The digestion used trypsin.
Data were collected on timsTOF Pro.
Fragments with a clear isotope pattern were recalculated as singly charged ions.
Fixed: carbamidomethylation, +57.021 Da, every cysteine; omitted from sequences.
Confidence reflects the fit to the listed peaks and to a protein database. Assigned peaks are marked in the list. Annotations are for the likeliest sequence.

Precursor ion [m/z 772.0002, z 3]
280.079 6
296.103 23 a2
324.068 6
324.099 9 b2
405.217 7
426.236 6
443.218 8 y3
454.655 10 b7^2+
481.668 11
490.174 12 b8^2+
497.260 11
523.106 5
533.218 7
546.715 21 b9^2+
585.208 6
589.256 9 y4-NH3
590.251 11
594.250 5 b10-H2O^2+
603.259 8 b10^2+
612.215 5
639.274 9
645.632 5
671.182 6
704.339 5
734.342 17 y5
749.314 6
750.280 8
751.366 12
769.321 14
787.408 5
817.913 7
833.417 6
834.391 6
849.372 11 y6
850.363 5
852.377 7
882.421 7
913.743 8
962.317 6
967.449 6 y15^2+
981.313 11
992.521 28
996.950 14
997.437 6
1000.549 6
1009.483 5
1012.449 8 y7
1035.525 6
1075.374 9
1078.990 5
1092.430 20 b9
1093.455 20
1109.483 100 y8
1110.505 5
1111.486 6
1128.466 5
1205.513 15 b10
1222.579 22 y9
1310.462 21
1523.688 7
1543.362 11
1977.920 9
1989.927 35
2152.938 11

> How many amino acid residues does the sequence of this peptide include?
18 residues in total.

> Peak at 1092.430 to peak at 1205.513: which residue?
The gap amounts to 113.083; the matching residue is leucine or isoleucine (L/I) at residue mass 113.084.

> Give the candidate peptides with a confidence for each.
CYGCETHALLPYDQYMHR 0.99

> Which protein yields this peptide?
Glucose-6-phosphate isomerase (Gpi, P06745), residues 330 to 347.